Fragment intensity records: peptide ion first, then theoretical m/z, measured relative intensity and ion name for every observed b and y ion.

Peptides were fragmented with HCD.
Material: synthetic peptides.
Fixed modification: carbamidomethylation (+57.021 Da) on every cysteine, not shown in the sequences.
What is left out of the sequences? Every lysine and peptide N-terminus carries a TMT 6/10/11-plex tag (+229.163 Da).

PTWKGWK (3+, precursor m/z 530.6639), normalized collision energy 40
327.223;3 <b1>
376.276;86 <y1>
428.271;31 <b2>
486.308;19 <b4^2+>
488.821;30 <y4^2+>
514.818;10 <b5^2+>
562.355;27 <y2>
581.860;47 <y5^2+>
607.858;16 <b6^2+>
614.350;15 <b3>
619.377;100 <y3>
632.384;37 <y6^2+>
976.634;7 <y4>
1028.629;4 <b5>
1162.714;4 <y5>

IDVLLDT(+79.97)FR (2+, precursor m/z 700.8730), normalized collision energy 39
175.119;67 <y1>
322.187;69 <y2>
343.254;67 <b1>
458.281;100 <b2>
557.350;55 <b3>
670.434;76 <b4>
783.518;31 <b5>
898.545;35 <b6>

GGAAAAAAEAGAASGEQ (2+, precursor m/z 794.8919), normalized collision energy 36
147.076;100 <y1>
276.119;10 <y2>
287.192;4 <b1>
333.140;11 <y3>
344.213;6 <b2>
415.250;18 <b3>
420.173;20 <y4>
486.287;41 <b4>
491.210;8 <y5>
557.324;61 <b5>
628.362;92 <b6>
690.305;1 <y8>
699.399;99 <b7>
770.436;58 <b8>
899.478;52 <b9>
970.516;23 <b10>
1027.537;27 <b11>
1098.574;21 <b12>
1169.611;8 <b13>
1256.643;3 <b14>

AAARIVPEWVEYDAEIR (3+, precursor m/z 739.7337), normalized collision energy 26
288.203;100 <y2>
488.283;100 <y4>
726.414;50 <b11^2+>
865.459;100 <b13^2+>
965.499;100 <b15^2+>